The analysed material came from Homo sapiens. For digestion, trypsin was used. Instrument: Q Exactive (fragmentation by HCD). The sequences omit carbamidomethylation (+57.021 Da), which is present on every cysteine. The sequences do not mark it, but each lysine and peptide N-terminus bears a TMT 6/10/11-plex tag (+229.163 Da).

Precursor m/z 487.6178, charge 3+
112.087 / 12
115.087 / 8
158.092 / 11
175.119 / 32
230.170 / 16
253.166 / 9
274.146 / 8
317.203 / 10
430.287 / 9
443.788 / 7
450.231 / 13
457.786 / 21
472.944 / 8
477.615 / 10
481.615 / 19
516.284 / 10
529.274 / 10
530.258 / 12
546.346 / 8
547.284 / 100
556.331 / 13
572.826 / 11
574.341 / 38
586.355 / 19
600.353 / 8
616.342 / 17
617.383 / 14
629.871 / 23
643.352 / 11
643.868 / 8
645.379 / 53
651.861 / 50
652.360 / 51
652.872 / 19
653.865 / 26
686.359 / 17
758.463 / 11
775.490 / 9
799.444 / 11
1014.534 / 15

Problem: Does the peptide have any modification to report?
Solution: Modifications to report: none.

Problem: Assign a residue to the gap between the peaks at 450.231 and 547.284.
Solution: Subtraction gives 97.053, which matches the residue mass of proline (P) (97.053).

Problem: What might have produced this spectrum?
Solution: SLGSALRPSTSR
How sure: near certain
Competing matches: none in contention

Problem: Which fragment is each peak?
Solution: 112.087 immonium R-NH3; 158.092 y1-NH3; 175.119 y1; 230.170 intact tag; 274.146 y5^2; 317.203 b1; 430.287 b2; 450.231 y4; 457.786 b7^2; 481.615 p-H2O^3; 516.284 y10^2; 529.274 y5-H2O; 530.258 y5-NH3; 546.346 a4; 547.284 y5; 556.331 b4-H2O; 572.826 y11^2; 574.341 b4; 600.353 b10^2; 617.383 a5; 643.868 b11^2; 645.379 b5; 686.359 y6-NH3; 758.463 b6; 799.444 y7-NH3; 1014.534 y10-NH3

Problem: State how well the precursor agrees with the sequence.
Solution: +0.4 ppm, based on a calculated m/z of 487.6176.

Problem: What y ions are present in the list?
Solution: y1, y4, y5, y10 and y11.

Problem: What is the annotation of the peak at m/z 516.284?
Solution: Assignment for m/z 516.284: y10^2, i.e. the last 10 residues (GSALRPSTSR), charge 2+.

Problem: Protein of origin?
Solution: Vimentin (VIM, P08670), residues 39 to 50.